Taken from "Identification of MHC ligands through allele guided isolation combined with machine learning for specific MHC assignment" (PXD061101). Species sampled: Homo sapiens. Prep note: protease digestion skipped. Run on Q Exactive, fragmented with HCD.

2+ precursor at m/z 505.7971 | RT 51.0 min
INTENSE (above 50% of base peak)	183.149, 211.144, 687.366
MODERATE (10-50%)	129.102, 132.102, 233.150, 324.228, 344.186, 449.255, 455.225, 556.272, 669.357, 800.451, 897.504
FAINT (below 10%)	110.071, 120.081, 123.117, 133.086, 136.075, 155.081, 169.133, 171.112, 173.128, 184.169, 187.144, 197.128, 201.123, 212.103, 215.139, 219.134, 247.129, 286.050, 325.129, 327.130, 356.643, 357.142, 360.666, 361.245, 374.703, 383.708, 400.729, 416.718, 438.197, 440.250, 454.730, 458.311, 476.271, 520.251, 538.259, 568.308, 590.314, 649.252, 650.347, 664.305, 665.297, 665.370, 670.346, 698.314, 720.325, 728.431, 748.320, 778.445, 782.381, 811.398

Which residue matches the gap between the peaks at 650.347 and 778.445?
The gap equals 128.098 and corresponds to lysine (K), which has a residue mass of 128.095.

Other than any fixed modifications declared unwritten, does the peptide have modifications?
No modifications to list.

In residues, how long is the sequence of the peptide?
The peptide has 9 residues.

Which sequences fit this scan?
LPLPNDKTL
Confidence: 0.99

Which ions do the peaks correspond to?
| m/z | ion |
|---|---|
| 132.10 | y1 |
| 183.15 | a2 |
| 211.14 | b2 |
| 212.10 | int PN |
| 215.14 | y2-18 |
| 233.15 | y2 |
| 324.23 | b3 |
| 327.13 | int PND |
| 344.19 | y6^2+ |
| 361.25 | y3 |
| 400.73 | y7^2+ |
| 440.25 | b8^2+ |
| 449.26 | y8^2+ |
| 455.23 | int PNDK |
| 476.27 | y4 |
| 556.27 | int PNDKT |
| 590.31 | y5 |
| 650.35 | b6 |
| 669.36 | y6-18 |
| 670.35 | y6-17 |
| 687.37 | y6 |
| 778.45 | b7 |
| 800.45 | y7 |
| 897.50 | y8 |

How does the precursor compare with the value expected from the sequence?
theoretical_mz=505.7977; error=-1.1 ppm.

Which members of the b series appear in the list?
b2, b3, b6, b7 and b8.